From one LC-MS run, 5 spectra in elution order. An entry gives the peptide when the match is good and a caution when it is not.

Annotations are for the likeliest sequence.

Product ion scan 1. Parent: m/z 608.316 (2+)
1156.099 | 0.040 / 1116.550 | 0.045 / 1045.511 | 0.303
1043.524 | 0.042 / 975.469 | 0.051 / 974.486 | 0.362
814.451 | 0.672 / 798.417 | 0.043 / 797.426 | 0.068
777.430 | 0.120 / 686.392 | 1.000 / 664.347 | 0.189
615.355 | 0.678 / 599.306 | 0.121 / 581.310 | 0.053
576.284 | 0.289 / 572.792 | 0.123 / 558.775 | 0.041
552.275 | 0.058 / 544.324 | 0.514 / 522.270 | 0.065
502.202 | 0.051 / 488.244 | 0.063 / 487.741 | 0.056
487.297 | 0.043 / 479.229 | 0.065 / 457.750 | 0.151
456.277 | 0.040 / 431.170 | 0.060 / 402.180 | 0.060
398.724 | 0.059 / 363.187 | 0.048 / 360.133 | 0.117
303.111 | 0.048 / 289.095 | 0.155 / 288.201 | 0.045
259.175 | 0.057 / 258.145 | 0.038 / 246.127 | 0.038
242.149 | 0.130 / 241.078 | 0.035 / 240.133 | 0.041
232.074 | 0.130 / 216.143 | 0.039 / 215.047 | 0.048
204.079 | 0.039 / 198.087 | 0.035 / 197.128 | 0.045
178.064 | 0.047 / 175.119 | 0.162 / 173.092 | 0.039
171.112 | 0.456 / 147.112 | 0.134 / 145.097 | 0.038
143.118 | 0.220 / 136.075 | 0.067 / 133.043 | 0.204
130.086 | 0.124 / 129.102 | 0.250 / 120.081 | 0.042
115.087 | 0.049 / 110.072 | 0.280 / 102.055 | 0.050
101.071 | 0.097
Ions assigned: 101.07 [Imm-Q]; 133.04 [Imm-C(cam)]; 143.12 [a2]; 171.11 [b2]; 175.12 [y1]; 204.08 [internal AC(+57.02)-CO]; 232.07 [internal AC(+57.02)]; 242.15 [b3]; 288.20 [y2]; 289.10 [internal C(+57.02)Q]; 303.11 [internal AAC(+57.02)]; 360.13 [internal AC(+57.02)Q]; 402.18 [b4]; 431.17 [internal AAC(+57.02)Q]; 479.23 [y9-NH3++]; 487.30 [y4]; 487.74 [y9++]; 488.24 [y9++ M+1]; 544.32 [y5]; 558.78 [y11++]; 599.31 [precursor-H2O++]; 615.36 [y6]; 686.39 [y7]; 797.43 [y8-NH3]; 814.45 [y8]; 974.49 [y9]; 1045.51 [y10]; 1116.55 [y11]
Match: VAAC(+57.02)QAAGAQLR (99%)

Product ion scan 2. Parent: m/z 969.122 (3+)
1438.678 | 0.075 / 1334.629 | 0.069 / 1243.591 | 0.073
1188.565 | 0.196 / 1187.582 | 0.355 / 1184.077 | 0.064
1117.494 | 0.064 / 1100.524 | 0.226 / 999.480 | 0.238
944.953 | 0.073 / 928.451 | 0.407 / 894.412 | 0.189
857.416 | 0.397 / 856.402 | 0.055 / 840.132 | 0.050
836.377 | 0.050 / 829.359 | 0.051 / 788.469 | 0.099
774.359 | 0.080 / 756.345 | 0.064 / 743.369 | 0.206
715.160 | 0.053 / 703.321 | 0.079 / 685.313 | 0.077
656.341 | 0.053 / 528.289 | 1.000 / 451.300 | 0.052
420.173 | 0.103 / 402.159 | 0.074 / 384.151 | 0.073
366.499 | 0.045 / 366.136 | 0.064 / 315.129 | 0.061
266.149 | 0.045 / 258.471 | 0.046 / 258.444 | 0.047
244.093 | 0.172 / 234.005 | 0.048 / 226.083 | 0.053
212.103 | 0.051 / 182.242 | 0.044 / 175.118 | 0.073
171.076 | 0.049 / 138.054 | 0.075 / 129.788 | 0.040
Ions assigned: 175.12 [y1]; 212.10 [internal PN]; 244.09 [b3-H2O]; 315.13 [b4-H2O]; 402.16 [b5-H2O]; 420.17 [b5]; 528.29 [y4]; 656.34 [y5]; 685.31 [b8-H2O]; 703.32 [b8]; 743.37 [y6]; 756.35 [b9-H2O]; 774.36 [b9]; 857.42 [y7]; 894.41 [y16++]; 928.45 [y8]; 944.95 [y17++]; 999.48 [y9]; 1100.52 [y10]; 1117.49 [b13]; 1187.58 [y11]; 1334.63 [y12]; 1438.68 [b16-H2O]
Match: SSSASPSVAAGNTPNQNFSTAANSQPQQR picked at isotope +1 (90%)

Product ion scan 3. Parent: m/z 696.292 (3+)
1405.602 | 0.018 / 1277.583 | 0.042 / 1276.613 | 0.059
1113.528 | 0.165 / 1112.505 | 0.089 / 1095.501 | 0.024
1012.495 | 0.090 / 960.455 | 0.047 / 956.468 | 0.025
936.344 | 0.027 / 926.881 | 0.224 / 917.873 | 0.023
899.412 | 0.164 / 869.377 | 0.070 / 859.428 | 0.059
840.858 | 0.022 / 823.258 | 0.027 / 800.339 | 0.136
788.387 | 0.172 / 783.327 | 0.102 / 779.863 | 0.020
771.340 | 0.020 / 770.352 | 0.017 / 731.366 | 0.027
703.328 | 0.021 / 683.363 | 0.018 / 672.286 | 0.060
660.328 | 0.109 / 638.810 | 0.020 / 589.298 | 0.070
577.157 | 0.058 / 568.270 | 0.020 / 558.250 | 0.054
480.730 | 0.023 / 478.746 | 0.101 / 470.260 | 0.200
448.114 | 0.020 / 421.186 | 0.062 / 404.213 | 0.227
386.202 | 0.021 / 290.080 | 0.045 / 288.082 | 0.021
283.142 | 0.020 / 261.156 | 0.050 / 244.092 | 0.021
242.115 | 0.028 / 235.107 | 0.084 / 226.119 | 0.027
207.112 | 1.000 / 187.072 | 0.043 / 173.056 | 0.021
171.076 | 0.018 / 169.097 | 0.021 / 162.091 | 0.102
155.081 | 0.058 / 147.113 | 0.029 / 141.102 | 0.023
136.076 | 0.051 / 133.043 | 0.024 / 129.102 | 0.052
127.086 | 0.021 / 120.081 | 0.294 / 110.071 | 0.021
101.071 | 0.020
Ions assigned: 101.07 [Imm-Q]; 110.07 [Imm-H]; 120.08 [Imm-F]; 129.10 [y1-H2O]; 133.04 [Imm-C(cam)]; 136.08 [Imm-Y]; 147.11 [y1]; 173.06 [internal N(+0.98)G]; 207.11 [a2]; 235.11 [b2]; 261.16 [y3]; 288.08 [internal N(+0.98)GD]; 290.08 [internal C(+57.02)E]; 421.19 [y4]; 448.11 [internal N(+0.98)GDC(+57.02)]; 558.25 [y5]; 638.81 [y11++]; 672.29 [y6]; 703.33 [y12++]; 783.33 [y7-NH3]; 800.34 [y7]; 840.86 [y14++]; 869.38 [y15++]; 899.41 [y8]; 917.87 [y16-H2O++]; 926.88 [y16++]; 1012.50 [y9]; 1276.61 [y11]
Match: SFN(+0.98)GDC(+57.02)EYTLVQNHC(+57.02)GGK (99%)

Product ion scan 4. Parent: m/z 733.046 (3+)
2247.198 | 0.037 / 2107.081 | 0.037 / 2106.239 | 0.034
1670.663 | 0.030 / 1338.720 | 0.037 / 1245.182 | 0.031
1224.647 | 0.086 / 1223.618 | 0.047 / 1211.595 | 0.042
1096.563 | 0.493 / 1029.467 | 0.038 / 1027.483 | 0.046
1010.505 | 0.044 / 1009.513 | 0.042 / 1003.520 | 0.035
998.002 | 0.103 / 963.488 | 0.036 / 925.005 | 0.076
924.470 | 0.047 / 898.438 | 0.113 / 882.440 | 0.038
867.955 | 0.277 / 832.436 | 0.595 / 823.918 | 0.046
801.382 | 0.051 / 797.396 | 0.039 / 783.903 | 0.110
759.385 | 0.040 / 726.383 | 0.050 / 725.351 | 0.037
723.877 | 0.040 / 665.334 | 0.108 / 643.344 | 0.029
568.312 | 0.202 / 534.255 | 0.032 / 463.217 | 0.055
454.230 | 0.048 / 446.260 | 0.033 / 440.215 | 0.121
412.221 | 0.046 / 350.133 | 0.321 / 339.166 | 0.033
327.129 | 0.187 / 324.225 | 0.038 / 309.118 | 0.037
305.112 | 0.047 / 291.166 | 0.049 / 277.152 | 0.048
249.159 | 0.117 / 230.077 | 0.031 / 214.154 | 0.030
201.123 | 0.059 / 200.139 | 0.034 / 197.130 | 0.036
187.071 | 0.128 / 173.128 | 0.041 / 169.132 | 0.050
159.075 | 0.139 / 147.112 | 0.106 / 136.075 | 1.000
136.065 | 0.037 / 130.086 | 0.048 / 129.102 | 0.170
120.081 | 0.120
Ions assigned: 120.08 [Imm-F]; 129.10 [y1-H2O]; 130.09 [y1-NH3]; 136.08 [Imm-Y]; 147.11 [y1]; 159.08 [a2]; 169.13 [internal PV-CO]; 187.07 [b2]; 197.13 [internal PV]; 230.08 [internal N(+0.98)N]; 249.16 [internal YL-CO]; 277.15 [internal YL]; 291.17 [y3]; 327.13 [internal PN(+0.98)N]; 350.13 [b3]; 440.22 [internal PN(+0.98)NL]; 454.23 [y4]; 463.22 [b4]; 534.26 [b5]; 643.34 [internal PVVAEF]; 783.90 [y14++]; 801.38 [y7]; 823.92 [y15-NH3++]; 832.44 [y15++]; 867.96 [y16++]; 882.44 [y8-H2O]; 1096.56 [y10]; 1224.65 [y11]
Match: DAYLAPN(+0.98)NLKPVVAEFYGSK (75%); else DAYLAPNN(+0.98)LKPVVAEFYGSK (25%)

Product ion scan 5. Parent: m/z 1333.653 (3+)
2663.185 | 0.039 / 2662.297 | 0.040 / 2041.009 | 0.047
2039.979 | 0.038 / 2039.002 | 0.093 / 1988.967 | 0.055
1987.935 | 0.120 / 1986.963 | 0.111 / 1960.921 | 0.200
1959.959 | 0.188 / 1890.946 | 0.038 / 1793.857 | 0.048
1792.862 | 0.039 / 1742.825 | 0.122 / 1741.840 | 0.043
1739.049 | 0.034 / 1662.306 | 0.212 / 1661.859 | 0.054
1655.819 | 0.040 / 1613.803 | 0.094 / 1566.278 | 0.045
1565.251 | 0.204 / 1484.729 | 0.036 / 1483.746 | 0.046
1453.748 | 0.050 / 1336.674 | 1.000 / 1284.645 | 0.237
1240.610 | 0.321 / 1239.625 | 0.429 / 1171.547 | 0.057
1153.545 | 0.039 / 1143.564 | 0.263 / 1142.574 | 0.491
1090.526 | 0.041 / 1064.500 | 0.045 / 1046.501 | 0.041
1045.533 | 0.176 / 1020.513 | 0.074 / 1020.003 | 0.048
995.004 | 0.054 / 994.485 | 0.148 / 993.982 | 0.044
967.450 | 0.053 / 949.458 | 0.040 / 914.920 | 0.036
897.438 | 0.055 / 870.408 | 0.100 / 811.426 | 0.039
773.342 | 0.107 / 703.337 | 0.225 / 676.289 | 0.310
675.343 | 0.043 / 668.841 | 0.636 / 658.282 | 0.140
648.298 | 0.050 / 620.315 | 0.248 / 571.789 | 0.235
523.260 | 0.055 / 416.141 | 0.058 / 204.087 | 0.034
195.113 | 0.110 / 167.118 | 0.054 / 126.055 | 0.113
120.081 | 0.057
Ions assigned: 120.08 [Imm-F]; 167.12 [internal PP-CO]; 195.11 [internal PP]; 416.14 [b5]; 523.26 [y9++]; 571.79 [y10++]; 620.32 [y11++]; 648.30 [a7]; 658.28 [b7-H2O]; 668.84 [y12++]; 676.29 [b7]; 773.34 [b8]; 870.41 [b9]; 967.45 [b10]; 1020.00 [y19++]; 1020.51 [y19++ M+1]; 1045.53 [y9]; 1046.50 [b11-H2O]; 1064.50 [b11]; 1142.57 [y10]; 1143.56 [b12-H2O]; 1239.63 [y11]; 1240.61 [b13-H2O]; 1336.67 [y12]; 1483.75 [y13]; 1741.84 [y16]; 1959.96 [b20]; 2039.00 [y19]; 2662.30 [b27]
Match: GGEGDFLPPPPPPLDDSSALPSISGNFPPPPPLDEEAFK picked at isotope +1 (65%); else GGEGDFLPPPPPPLDDSSALPSISGN(+0.98)FPPPPPLDEEAFK (25%)

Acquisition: The sample was sourced from Homo sapiens. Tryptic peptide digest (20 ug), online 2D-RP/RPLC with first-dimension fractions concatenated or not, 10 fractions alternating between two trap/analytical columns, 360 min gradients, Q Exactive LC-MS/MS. Sample conditions: fraction: 09. Fragmentation used: HCD.